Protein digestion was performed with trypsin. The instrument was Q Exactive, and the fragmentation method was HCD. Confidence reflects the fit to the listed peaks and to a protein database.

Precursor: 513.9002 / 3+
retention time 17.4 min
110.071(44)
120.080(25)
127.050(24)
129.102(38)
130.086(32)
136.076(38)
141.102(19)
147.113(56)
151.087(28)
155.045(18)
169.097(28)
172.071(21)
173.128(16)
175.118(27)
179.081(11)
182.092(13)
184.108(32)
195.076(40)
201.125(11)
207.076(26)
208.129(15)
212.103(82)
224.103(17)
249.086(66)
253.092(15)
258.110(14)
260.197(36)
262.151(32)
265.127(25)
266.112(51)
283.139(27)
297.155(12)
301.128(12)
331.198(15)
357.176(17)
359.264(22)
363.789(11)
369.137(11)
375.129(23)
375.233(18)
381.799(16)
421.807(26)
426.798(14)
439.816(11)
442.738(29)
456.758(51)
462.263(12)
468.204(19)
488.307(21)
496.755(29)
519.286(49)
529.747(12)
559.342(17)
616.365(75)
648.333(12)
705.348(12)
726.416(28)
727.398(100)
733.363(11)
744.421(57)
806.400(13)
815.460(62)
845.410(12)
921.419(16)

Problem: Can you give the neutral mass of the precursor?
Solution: Using (m/z − 1.00728) × 3, the mass is 1538.679 Da.

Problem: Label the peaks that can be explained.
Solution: 175.12 is y1 +R | 262.15 is y2 +S | 375.23 is y3 +I | 462.26 is y4 +S | 519.29 is y5 +G | 648.33 is y6 +E | 705.35 is y7 +G | 806.40 is y8 +T | 921.42 is y9 +D | 529.75 is y10^2+ +H | 172.07 is b2 +GN | 155.05 is b2-NH3 | 301.13 is b3-H2O | 110.07 is H immonium | 120.08 is F immonium | 136.08 is Y immonium

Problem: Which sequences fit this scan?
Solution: GNFYHDTGEGSISR (prob. 0.99)

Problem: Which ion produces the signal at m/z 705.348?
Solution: m/z 705.348, ion y7, the last 7 residues (GEGSISR), charge 1+.

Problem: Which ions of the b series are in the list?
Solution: b2.

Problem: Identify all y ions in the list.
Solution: y1, y2, y3, y4, y5, y6, y7, y8, y9 and y10.